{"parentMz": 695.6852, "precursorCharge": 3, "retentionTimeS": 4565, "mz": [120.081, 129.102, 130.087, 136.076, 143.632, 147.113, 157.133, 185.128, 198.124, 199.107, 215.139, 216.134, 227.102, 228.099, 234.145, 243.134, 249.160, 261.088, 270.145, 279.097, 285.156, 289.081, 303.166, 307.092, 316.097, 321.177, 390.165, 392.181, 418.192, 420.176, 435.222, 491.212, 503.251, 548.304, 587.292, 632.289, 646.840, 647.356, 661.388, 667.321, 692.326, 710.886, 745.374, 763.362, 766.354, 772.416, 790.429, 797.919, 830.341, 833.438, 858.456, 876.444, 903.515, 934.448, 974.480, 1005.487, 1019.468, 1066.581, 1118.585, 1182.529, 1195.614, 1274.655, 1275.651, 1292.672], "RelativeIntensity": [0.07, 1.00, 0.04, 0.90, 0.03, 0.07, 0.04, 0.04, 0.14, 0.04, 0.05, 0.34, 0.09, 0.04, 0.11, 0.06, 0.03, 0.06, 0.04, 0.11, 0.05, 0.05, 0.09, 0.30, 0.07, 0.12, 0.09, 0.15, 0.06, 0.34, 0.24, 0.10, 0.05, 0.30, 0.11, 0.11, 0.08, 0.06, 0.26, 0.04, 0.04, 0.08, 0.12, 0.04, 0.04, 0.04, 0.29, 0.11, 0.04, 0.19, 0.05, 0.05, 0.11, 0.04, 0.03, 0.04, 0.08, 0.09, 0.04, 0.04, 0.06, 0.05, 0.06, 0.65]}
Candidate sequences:
  [Formyl]-DYLASSKPEYLEIINSSK, probable, 85%
Mods: formylation on the N-terminus
Precursor error: +1.2 ppm
Explained intensity: 86%
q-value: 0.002
Protein match: ATP synthase subunit alpha (atpA, A0A6B7IHV9)
Neutral mass: 2084.034 Da
Peak annotations:
m/z 147.11: y1
m/z 234.15: y2
m/z 321.18: y3
m/z 435.22: y4
m/z 548.30: y5
m/z 661.39: y6
m/z 790.43: y7
m/z 903.52: y8
m/z 1066.58: y9
m/z 1195.61: y10
m/z 1292.67: y11
m/z 646.84: y11²⁺
m/z 710.89: y12²⁺
m/z 797.92: y14²⁺
m/z 833.44: y15²⁺
m/z 307.09: b2
m/z 420.18: b3
m/z 491.21: b4
m/z 1019.47: b9
m/z 1182.53: b10
m/z 129.10: y1-H2O
m/z 130.09: y1-NH3
m/z 216.13: y2-H2O
m/z 303.17: y3-H2O
m/z 418.19: y4-NH3
m/z 772.42: y7-H2O
m/z 1274.66: y11-H2O
m/z 1275.65: y11-NH3
m/z 289.08: b2-H2O
m/z 279.10: a2
m/z 392.18: a3
m/z 157.13: internal LA-CO
m/z 185.13: internal LA
m/z 199.11: internal PE-CO
m/z 215.14: internal LE-CO
m/z 227.10: internal PE
m/z 243.13: internal LE
m/z 390.17: internal PEY
m/z 503.25: internal PEYL
m/z 632.29: internal PEYLE
m/z 745.37: internal PEYLEI
m/z 136.08: immonium Y

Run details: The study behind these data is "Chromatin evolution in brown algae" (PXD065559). The study surveys histone post-translational modifications across brown algae and an outgroup to trace chromatin evolution. Histones from fertile gametophytes of several species were profiled by mass spectrometry to identify modifications, alongside ChIP-seq and RNA-seq. Conditions of this sample: organism: Undaria pinnatifida; medium: Provasoli enriched seawater; extract: acid-extracted histones, in-gel trypsin digest; method: Orbitrap Astral, data-dependent acquisition. Digestion was done with trypsin. Fragmentation was done with HCD.